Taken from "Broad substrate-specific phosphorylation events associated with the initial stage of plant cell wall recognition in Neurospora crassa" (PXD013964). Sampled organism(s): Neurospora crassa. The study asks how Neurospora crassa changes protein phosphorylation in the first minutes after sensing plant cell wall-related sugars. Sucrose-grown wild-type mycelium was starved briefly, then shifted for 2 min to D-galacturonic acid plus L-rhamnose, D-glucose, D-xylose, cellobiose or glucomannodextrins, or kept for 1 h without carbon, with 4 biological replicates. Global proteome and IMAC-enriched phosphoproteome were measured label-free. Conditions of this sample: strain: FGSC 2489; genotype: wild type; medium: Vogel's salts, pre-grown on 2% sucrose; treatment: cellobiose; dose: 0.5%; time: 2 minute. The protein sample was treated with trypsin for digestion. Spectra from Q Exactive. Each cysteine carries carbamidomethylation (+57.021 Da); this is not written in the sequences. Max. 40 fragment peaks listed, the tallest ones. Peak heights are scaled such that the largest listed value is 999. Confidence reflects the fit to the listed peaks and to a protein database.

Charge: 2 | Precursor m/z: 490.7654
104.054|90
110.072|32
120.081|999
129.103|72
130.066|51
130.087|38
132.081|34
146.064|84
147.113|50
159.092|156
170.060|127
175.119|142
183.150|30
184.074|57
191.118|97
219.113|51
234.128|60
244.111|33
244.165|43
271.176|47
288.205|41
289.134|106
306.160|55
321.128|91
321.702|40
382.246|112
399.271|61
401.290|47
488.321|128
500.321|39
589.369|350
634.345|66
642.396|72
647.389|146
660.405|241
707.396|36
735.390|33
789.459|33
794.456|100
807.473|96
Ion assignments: y1 = 175.12, y2 = 288.21, y3 = 401.29, y4 = 488.32, y5 = 589.37, y6 = 660.41, y7 = 807.47, b2 = 321.13, y2-NH3 = 271.18, y6-H2O = 642.40, y6-H2O^2 = 321.70, y7-H2O = 789.46, a1 = 146.06, internal-FA-CO = 191.12, internal-FA = 219.11, imm M = 104.05, imm F = 120.08
Possible peptides:
* [+42.0106]-MFATSILR, secure, 99%
Mods: acetylation on the N-terminus; Elemental formula: C44H73N11O12S; Calculated monoisotopic mass: 979.5161 Da; Matched intensity: 63%; Cleavages seen: 7 of 7; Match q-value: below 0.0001; Organism: Neurospora crassa; Measured neutral mass: 979.516 Da; Residues whose order the peaks leave open: none